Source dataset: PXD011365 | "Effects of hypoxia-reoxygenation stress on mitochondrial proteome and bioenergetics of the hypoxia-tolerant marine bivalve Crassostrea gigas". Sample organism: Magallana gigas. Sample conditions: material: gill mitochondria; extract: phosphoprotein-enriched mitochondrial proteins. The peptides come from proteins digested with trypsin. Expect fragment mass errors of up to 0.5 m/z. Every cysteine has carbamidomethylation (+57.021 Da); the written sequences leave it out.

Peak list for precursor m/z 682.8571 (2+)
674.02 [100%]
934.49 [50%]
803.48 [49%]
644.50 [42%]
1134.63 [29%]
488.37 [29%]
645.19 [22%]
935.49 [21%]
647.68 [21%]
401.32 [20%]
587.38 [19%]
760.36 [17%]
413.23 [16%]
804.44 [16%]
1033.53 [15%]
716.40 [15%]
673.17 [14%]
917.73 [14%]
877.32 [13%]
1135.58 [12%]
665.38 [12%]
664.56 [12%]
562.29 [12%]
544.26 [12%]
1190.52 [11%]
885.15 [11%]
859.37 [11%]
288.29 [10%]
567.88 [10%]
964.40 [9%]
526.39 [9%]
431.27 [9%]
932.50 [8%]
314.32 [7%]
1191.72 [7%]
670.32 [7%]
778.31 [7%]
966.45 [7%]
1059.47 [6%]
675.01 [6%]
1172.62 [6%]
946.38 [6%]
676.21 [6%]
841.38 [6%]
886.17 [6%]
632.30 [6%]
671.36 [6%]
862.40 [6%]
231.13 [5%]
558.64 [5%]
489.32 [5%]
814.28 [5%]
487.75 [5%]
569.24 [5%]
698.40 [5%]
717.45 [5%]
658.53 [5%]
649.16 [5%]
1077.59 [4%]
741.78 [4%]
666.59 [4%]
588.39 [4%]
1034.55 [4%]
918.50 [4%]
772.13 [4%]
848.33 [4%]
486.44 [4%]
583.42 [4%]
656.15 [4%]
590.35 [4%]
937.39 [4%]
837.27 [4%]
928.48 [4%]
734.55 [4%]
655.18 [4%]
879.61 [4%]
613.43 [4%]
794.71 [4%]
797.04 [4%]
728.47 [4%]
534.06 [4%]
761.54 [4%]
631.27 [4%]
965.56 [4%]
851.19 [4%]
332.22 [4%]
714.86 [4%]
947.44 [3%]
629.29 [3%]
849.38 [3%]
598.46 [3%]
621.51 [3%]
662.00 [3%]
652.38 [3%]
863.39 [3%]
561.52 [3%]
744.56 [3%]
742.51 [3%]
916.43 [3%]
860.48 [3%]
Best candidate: TETVMSEVSLIR (prob. 99%)
Elemental formula: C57H101N15O21S
Mass error: -1.5 ppm
Explained intensity: 61%
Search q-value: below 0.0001
Stretches of unproven order: T1-E2
Fragment ions: 231.13 -> b2, 288.29 -> y2, 332.22 -> b3, 401.32 -> y3, 413.23 -> b4-H2O, 431.27 -> b4, 488.37 -> y4, 489.32 -> y4 13C, 544.26 -> b5-H2O, 562.29 -> b5, 567.88 -> y10(2+), 587.38 -> y5, 588.39 -> y5 13C, 631.27 -> b6-H2O, 674.02 -> prec-H2O(2+), 698.40 -> y6-H2O, 716.40 -> y6, 717.45 -> y6 13C, 760.36 -> b7-H2O, 761.54 -> b7-H2O 13C, 778.31 -> b7, 803.48 -> y7, 804.44 -> y7 13C, 859.37 -> b8-H2O, 860.48 -> b8-H2O 13C, 877.32 -> b8, 916.43 -> y8-H2O, 934.49 -> y8, 935.49 -> y8 13C, 946.38 -> b9-H2O, 947.44 -> b9-H2O 13C, 964.40 -> b9, 965.56 -> b9 13C, 1033.53 -> y9, 1034.55 -> y9 13C, 1059.47 -> b10-H2O, 1077.59 -> b10, 1134.63 -> y10, 1135.58 -> y10 13C, 1172.62 -> b11-H2O, 1190.52 -> b11, 1191.72 -> b11 13C